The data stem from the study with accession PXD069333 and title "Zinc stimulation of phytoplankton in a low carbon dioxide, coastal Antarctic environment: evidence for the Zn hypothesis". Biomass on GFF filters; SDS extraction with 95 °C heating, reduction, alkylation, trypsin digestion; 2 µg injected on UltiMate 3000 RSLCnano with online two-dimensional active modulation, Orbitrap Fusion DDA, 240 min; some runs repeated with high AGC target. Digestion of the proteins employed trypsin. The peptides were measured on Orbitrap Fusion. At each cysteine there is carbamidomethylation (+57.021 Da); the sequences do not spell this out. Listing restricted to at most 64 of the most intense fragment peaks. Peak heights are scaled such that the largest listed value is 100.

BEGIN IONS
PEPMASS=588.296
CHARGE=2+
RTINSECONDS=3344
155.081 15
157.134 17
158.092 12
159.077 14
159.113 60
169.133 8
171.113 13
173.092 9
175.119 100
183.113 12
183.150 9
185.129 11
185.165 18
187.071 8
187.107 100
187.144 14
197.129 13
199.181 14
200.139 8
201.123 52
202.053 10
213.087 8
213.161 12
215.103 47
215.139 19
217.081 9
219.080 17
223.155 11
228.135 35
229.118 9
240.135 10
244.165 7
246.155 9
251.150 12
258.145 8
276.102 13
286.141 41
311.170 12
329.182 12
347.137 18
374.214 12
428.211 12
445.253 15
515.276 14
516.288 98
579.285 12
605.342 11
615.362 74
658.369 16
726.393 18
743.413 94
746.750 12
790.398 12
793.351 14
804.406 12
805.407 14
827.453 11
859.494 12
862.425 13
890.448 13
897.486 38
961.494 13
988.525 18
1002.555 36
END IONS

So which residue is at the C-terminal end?
Arginine, written R.

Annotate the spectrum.
158.092 y1-NH3 | 171.113 internal VA | 175.119 y1 | 187.107 a2 | 200.139 internal QV-CO | 215.103 b2 | 219.080 internal AM[Oxidation] | 228.135 internal QV | 246.155 y2 | 258.145 a3 | 276.102 internal M[Oxidation]Q | 286.141 b3 | 347.137 internal AM[Oxidation]Q | 374.214 y3 | 445.253 y4 | 516.288 y5 | 579.285 precursor-H2O++ | 615.362 y6 | 726.393 y7-NH3 | 743.413 y7 | 890.448 y8 | 897.486 y9-CH4SO | 961.494 y9

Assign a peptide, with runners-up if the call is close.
{"DVAM[Oxidation]QVAAQAR": "99%"}

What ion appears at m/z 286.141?
Ion b3 is the peak at m/z 286.141: the first 3 residues (DVA), charge 1+.

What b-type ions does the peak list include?
b2 and b3.